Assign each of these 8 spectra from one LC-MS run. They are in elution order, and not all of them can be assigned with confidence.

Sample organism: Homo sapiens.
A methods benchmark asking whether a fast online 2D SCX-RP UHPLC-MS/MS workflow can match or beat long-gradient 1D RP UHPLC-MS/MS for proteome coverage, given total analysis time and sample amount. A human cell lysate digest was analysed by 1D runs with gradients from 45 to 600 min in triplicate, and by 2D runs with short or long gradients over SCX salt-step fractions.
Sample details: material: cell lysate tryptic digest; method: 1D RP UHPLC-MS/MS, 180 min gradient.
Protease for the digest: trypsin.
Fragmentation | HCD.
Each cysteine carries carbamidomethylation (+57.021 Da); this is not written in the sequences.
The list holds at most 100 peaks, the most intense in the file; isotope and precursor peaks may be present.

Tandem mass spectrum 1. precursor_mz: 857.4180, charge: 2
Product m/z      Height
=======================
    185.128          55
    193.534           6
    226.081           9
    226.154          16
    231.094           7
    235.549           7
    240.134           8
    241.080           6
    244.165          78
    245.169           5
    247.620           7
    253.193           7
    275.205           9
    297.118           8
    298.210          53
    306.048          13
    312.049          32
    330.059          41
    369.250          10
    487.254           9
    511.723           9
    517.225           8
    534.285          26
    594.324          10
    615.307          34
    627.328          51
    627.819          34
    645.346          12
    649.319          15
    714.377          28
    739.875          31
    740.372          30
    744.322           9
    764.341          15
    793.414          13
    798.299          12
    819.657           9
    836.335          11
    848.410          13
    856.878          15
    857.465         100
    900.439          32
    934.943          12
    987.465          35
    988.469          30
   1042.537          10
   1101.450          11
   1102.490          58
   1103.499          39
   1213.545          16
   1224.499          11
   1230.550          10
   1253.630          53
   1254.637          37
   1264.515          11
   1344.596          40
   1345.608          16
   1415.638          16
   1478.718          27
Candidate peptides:
#1 ALLANQDSGEVQQDPK as its M+1 isotope (prob. 90%)
Theoretical neutral mass: 1711.8377 Da | Bonds covered: 11 of 15 | Order not fixed by the main ion series: A1-L2, G9-E10, Q13-D14, P15-K16
Assigned peaks:
244.165 → y_2 +PK
487.254 → y_4 +QD
615.307 → y_5 +Q
714.377 → y_6 +V
900.439 → y_8 +GE
987.465 → y_9 +S
1102.490 → y_10 +D
1230.550 → y_11 +Q
1344.596 → y_12 +N
1415.638 → y_13 +A
185.128 → b_2 +AL
298.210 → b_3 +L
369.250 → b_4 +A
226.154 → y_2-H2O
1213.545 → y_11-NH3
594.324 → b_6-NH3
848.410 → prec-NH3^2+
245.169 → y_2 iso1
988.469 → y_9 iso1
1103.499 → y_10 iso1
1345.608 → y_12 iso1

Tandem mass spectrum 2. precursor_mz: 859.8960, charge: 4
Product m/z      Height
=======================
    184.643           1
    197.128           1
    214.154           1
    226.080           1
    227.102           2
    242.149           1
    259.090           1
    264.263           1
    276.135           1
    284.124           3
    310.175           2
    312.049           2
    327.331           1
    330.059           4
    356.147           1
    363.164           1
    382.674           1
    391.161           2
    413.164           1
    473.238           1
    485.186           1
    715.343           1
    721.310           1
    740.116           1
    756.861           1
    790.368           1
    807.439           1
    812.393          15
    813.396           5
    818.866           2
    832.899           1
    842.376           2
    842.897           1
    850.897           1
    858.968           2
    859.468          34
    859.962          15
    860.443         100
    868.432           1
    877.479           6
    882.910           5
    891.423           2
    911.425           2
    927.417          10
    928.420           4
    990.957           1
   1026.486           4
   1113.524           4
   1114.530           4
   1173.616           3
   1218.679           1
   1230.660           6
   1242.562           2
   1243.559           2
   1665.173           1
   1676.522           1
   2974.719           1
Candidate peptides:
#1 QLSQATAAATNHTTDNGVGPEEESVDPNQYYK as its M+1 isotope (prob. 55%)
#2 QLSQATAAATNHTTDN(deam)GVGPEEESVDPNQYYK (prob. 20%)
#3 QLSQATAAATN(deam)HTTDNGVGPEEESVDPNQYYK (prob. 5%)
Assigned peaks (first sequence):
310.175 → y_2 +YK
473.238 → y_3 +Y
715.343 → y_5 +NQ
812.393 → y_6 +P
927.417 → y_7 +D
1026.486 → y_8 +V
1113.524 → y_9 +S
1242.562 → y_10 +E
242.149 → b_2 +QL
891.423 → b_18^2+
818.866 → y_14-H2O^2+
882.910 → b_18-NH3^2+
911.425 → b_19-NH3^2+
214.154 → a_2
227.102 → int. PE
259.090 → int. EE
284.124 → int. GPE
356.147 → int. PEE
413.164 → int. GPEE
485.186 → int. PEEE
813.396 → y_6 iso1
928.420 → y_7 iso1
1114.530 → y_9 iso1
1243.559 → y_10 iso1

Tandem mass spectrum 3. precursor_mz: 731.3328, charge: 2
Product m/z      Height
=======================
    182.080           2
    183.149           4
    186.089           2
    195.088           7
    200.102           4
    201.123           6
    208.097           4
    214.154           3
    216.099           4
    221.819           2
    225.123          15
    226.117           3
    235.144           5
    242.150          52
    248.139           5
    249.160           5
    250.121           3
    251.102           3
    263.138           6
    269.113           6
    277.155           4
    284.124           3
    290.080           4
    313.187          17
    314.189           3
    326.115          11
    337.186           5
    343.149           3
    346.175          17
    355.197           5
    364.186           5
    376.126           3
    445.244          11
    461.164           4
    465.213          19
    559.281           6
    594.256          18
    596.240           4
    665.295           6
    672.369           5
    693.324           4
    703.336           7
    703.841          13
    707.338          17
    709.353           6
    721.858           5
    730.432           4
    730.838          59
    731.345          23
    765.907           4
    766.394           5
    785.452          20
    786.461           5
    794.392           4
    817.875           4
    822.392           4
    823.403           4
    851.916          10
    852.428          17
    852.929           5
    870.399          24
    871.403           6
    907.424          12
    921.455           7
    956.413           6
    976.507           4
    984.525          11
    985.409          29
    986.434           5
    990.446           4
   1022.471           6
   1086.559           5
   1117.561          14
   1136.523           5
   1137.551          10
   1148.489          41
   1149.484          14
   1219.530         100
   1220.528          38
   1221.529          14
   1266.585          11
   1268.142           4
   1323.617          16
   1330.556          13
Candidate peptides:
#1 IQAYDYLECSAK as its M+1 isotope (prob. 90%)
Theoretical neutral mass: 1459.6653 Da | Bonds covered: 6 of 11 | Order not fixed by the main ion series: I1-Q2, Y4-D5, C9-K12
Assigned peaks:
465.213 → y_4
594.256 → y_5 +E
707.338 → y_6 +L
870.399 → y_7 +Y
1148.489 → y_9 +YD
1219.530 → y_10 +A
242.150 → b_2 +IQ
313.187 → b_3 +A
201.123 → y_2-NH3
1330.556 → y_11-NH3
665.295 → y_11-H2O^2+
225.123 → b_2-NH3
214.154 → a_2
730.838 → prec^2+
200.102 → int. QA
249.160 → int. YL-CO
277.155 → int. YL
290.080 → int. EC
314.189 → b_3 iso1
731.345 → prec^2+ iso1
871.403 → y_7 iso1
1149.484 → y_9 iso1
1220.528 → y_10 iso1
1221.529 → y_10 iso2

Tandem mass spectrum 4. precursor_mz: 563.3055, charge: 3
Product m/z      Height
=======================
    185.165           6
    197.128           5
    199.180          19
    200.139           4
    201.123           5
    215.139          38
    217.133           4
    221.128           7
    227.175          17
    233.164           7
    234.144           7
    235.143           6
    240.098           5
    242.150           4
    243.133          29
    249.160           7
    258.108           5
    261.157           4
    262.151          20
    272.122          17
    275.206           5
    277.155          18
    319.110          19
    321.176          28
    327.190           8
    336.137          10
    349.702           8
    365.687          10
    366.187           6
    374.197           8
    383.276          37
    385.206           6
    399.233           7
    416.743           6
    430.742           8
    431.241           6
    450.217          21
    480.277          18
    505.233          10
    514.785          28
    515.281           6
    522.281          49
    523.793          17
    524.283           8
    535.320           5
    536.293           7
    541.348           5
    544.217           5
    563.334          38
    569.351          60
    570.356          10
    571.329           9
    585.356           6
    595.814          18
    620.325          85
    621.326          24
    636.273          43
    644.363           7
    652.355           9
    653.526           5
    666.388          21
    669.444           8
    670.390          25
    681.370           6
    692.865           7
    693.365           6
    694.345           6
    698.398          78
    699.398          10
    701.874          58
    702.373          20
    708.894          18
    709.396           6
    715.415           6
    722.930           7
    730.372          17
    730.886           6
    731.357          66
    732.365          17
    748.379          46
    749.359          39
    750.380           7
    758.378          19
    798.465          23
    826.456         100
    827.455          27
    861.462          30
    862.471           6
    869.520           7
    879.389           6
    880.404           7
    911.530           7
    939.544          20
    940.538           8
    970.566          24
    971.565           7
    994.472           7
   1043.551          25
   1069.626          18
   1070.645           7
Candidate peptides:
#1 RLLWEQLQGLESSK as its M+1 isotope (prob. 90%)
Theoretical neutral mass: 1685.9101 Da | Bonds covered: 9 of 13 | Order not fixed by the main ion series: R1-L3, G9-L10, S13-K14
Assigned peaks:
234.144 → y_2 +SK
321.176 → y_3 +S
450.217 → y_4 +E
620.325 → y_6 +GL
748.379 → y_7 +Q
861.462 → y_8 +L
383.276 → b_3 +RLL
569.351 → b_4 +W
698.398 → b_5 +E
349.702 → b_5^2+
826.456 → b_6 +Q
939.544 → b_7 +L
730.372 → y_7-H2O
731.357 → y_7-NH3
365.687 → y_7-H2O^2+
681.370 → b_5-NH3
798.465 → a_6
366.187 → y_7-H2O^2+ iso1
570.356 → b_4 iso1
621.326 → y_6 iso1
699.398 → b_5 iso1
732.365 → y_7-NH3 iso1
827.455 → b_6 iso1
862.471 → y_8 iso1

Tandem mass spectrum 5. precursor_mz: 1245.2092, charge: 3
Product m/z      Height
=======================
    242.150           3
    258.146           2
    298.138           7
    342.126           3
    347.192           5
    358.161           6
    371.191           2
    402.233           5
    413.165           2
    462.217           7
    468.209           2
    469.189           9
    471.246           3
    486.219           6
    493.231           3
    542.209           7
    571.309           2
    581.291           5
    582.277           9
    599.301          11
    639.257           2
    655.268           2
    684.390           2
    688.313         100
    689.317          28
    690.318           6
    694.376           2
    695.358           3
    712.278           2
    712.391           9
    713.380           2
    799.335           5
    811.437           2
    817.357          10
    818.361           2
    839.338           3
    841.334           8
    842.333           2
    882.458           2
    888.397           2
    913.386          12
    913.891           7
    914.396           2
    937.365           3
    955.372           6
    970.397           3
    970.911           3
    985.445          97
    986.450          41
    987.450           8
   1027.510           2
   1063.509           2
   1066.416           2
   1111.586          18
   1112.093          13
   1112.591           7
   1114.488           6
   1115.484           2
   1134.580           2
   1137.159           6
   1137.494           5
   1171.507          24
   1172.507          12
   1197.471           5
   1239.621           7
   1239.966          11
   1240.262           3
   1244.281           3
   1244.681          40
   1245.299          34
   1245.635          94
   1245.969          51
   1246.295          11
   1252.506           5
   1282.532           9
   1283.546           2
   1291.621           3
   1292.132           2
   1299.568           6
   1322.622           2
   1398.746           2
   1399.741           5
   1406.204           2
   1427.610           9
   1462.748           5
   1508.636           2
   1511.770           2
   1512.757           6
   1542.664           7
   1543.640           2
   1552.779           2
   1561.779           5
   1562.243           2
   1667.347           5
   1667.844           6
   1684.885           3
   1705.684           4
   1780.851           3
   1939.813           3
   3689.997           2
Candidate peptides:
#1 QLEDILSTYCVDNNQGGPGEDGAQGEPAEPEDAEK as its M+1 isotope (prob. 40%)
#2 QLEDILSTYCVDN(deam)NQGGPGEDGAQGEPAEPEDAEK (prob. 20%)
#3 QLEDILSTYCVDNN(deam)QGGPGEDGAQGEPAEPEDAEK (prob. 15%)
#4 QLEDILSTYCVDNNQ(deam)GGPGEDGAQGEPAEPEDAEK (prob. 10%)
Assigned peaks (first sequence):
347.192 → y_3 +AEK
462.217 → y_4 +D
688.313 → y_6 +PE
817.357 → y_7 +E
888.397 → y_8 +A
985.445 → y_9 +P
493.231 → y_9^2+
1114.488 → y_10 +E
1171.507 → y_11 +G
1299.568 → y_12 +Q
1427.610 → y_14 +GA
1542.664 → y_15 +D
913.386 → y_18^2+ +PGE
1939.813 → y_20 +GG
970.397 → y_20^2+
242.150 → b_2 +QL
371.191 → b_3 +E
486.219 → b_4 +D
599.301 → b_5 +I
712.391 → b_6 +L
1322.622 → b_11
258.146 → y_2-H2O
799.335 → y_7-H2O
1282.532 → y_12-NH3
1197.471 → y_24-NH3^2+
468.209 → b_4-H2O
469.189 → b_4-NH3
581.291 → b_5-H2O
582.277 → b_5-NH3
694.376 → b_6-H2O
695.358 → b_6-NH3
882.458 → b_8-H2O
571.309 → a_5
684.390 → a_6
298.138 → int. EPA
342.126 → int. PED
358.161 → int. LED
413.165 → int. PEDA
471.246 → int. LEDI
542.209 → int. PEDAE
639.257 → int. PAEPED
689.317 → y_6 iso1
690.318 → y_6 iso2
818.361 → y_7 iso1
913.891 → y_18^2+ iso1
914.396 → y_18^2+ iso2
986.450 → y_9 iso1
987.450 → y_9 iso2
1115.484 → y_10 iso1
1172.507 → y_11 iso1
1283.546 → y_12-NH3 iso1

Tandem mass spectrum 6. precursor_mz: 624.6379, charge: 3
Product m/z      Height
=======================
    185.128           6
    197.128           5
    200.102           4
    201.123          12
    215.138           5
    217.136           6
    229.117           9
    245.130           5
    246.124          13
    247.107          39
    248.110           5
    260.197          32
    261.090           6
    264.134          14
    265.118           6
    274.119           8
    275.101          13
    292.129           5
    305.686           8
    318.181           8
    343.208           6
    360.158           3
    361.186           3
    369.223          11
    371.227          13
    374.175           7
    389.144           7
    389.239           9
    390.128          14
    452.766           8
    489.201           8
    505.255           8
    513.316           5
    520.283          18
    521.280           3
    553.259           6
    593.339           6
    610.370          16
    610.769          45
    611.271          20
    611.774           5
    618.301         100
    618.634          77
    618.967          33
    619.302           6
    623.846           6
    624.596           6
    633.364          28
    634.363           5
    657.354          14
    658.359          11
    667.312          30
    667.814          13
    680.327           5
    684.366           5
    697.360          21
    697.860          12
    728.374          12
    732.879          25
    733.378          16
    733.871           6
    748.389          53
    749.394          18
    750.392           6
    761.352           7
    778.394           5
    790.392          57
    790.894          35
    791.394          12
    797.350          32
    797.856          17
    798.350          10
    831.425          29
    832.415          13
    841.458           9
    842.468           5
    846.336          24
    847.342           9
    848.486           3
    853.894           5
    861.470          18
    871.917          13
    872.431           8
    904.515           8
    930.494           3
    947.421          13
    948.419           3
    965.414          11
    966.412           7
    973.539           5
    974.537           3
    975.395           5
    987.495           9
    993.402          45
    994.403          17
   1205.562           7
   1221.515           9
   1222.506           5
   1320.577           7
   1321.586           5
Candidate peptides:
#1 QYDAGRDGFIDLMELK as its M+1 isotope (prob. 85%)
#2 Q(deam)YDAGRDGFIDLMELK (prob. 5%)
The extra dalton could be deamidation or an isotope peak.
Theoretical neutral mass: 1869.8931 Da | Bonds covered: 10 of 15 | Order not fixed by the main ion series: G5-F9, L15-K16
Assigned peaks (first sequence):
260.197 → y_2 +LK
389.239 → y_3 +E
520.283 → y_4 +M
633.364 → y_5 +L
748.389 → y_6 +D
861.470 → y_7 +I
697.360 → y_12^2+
732.879 → y_13^2+ +A
790.392 → y_14^2+ +D
871.917 → y_15^2+ +Y
292.129 → b_2 +QY
371.227 → y_3-H2O
274.119 → b_2-H2O
275.101 → b_2-NH3
389.144 → b_3-H2O
390.128 → b_3-NH3
846.336 → b_8-NH3
993.402 → b_9-NH3
553.259 → b_10-H2O^2+
1221.515 → b_11-NH3
610.769 → b_11-H2O^2+
667.312 → b_12-H2O^2+
797.350 → b_14-H2O^2+
853.894 → b_15-H2O^2+
264.134 → a_2
618.301 → prec-H2O^3+
201.123 → int. ID-CO
217.136 → int. LM-CO
229.117 → int. ID
245.130 → int. LM
261.090 → int. ME
318.181 → int. GFI
360.158 → int. DLM
374.175 → int. LME
489.201 → int. DLME
611.271 → b_11-H2O^2+ iso1
611.774 → b_11-H2O^2+ iso2
618.634 → prec-H2O^3+ iso1
618.967 → prec-H2O^3+ iso2
619.302 → prec-H2O^3+ iso3
634.363 → y_5 iso1
667.814 → b_12-H2O^2+ iso1
697.860 → y_12^2+ iso1
733.378 → y_13^2+ iso1
749.394 → y_6 iso1
750.392 → y_6 iso2
790.894 → y_14^2+ iso1
791.394 → y_14^2+ iso2
797.856 → b_14-H2O^2+ iso1
847.342 → b_8-NH3 iso1
994.403 → b_9-NH3 iso1

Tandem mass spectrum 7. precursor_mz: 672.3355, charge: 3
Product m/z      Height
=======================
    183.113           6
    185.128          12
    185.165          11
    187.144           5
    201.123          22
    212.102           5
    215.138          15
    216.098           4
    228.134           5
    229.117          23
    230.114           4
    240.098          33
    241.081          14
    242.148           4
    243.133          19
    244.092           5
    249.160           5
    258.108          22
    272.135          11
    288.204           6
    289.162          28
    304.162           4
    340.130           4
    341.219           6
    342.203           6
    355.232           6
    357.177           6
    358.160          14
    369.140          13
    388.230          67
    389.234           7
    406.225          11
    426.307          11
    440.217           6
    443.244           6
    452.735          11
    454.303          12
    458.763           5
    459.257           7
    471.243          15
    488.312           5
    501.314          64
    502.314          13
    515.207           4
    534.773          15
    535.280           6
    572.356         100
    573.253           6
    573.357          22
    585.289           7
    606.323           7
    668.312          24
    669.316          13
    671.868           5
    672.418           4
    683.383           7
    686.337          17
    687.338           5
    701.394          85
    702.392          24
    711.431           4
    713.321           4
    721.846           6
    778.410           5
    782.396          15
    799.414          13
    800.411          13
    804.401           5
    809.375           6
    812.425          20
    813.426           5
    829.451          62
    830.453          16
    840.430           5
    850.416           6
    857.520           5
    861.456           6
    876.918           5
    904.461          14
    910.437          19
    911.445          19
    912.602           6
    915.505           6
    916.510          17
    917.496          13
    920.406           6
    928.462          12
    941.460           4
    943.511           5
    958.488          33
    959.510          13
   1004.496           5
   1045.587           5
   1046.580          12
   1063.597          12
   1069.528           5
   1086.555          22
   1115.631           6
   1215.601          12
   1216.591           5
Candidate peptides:
#1 IDLENTLEQEQEALVNR as its M+1 isotope (prob. 90%)
Theoretical neutral mass: 2013.0015 Da | Bonds covered: 14 of 16 | Order not fixed by the main ion series: I1-D2, N16-R17
Assigned peaks:
289.162 → y_2 +NR
388.230 → y_3 +V
501.314 → y_4 +L
572.356 → y_5 +A
701.394 → y_6 +E
829.451 → y_7 +Q
958.488 → y_8 +E
1086.555 → y_9 +Q
1215.601 → y_10 +E
229.117 → b_2 +ID
342.203 → b_3 +L
471.243 → b_4 +E
585.289 → b_5 +N
686.337 → b_6 +T
799.414 → b_7 +L
928.462 → b_8 +E
272.135 → y_2-NH3
683.383 → y_6-H2O
812.425 → y_7-NH3
406.225 → y_7-H2O^2+
941.460 → y_8-NH3
1069.528 → y_9-NH3
534.773 → y_9-H2O^2+
782.396 → b_7-NH3
911.445 → b_8-NH3
201.123 → a_2
185.128 → int. AL
187.144 → int. TL-CO
215.138 → int. TL
216.098 → int. NT
230.114 → int. EQ-CO
240.098 → int. EQ-H2O
243.133 → int. LE
244.092 → int. EN
258.108 → int. EQ
357.177 → int. LEN
358.160 → int. DLE
515.207 → int. EQEQ
389.234 → y_3 iso1
502.314 → y_4 iso1
573.357 → y_5 iso1
687.338 → b_6 iso1
702.392 → y_6 iso1
800.411 → b_7 iso1
813.426 → y_7-NH3 iso1
830.453 → y_7 iso1

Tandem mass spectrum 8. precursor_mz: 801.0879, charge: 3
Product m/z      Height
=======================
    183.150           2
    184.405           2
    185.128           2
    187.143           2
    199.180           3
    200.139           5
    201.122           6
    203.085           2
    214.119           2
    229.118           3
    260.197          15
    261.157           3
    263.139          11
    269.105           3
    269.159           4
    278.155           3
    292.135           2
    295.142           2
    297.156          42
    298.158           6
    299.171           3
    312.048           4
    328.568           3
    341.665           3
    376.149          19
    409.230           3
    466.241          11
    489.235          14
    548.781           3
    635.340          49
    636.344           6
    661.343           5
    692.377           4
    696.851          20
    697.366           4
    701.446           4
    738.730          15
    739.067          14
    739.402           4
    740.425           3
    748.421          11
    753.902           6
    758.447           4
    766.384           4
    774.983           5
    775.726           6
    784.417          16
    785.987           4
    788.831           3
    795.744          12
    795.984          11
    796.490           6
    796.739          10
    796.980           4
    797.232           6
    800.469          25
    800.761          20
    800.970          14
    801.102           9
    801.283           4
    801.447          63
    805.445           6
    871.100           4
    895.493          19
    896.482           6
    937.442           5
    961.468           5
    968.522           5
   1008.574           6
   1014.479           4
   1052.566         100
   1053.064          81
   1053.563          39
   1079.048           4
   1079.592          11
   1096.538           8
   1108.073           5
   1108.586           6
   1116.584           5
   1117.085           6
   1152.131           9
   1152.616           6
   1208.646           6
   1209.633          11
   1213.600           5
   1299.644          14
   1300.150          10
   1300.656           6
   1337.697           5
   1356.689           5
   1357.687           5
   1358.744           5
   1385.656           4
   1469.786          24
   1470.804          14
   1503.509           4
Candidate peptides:
#1 PAQPALSREELEALFLPYDLK as its M+1 isotope (prob. 90%)
Theoretical neutral mass: 2399.2737 Da | Bonds covered: 11 of 20 | Order not fixed by the main ion series: P4-A5, L6-L11, P17-D19, L20-K21
Assigned peaks:
260.197 → y_2 +LK
635.340 → y_5 +PYD
748.421 → y_6 +L
895.493 → y_7 +F
1008.574 → y_8 +L
1079.592 → y_9 +A
1208.646 → y_10 +E
968.522 → y_16^2+
1052.566 → y_18^2+ +PA
1116.584 → y_19^2+ +Q
1152.131 → y_20^2+ +A
297.156 → b_3 +PAQ
661.343 → b_12^2+
696.851 → b_13^2+ +A
1108.073 → y_19-NH3^2+
269.159 → a_3
800.761 → prec^3+
185.128 → int. AL
201.122 → int. LS
229.118 → int. DL
261.157 → int. LF
376.149 → int. PYD
489.235 → int. LPYD
298.158 → b_3 iso1
636.344 → y_5 iso1
801.102 → prec^3+ iso1
1053.064 → y_18^2+ iso1
1053.563 → y_18^2+ iso2
1117.085 → y_19^2+ iso1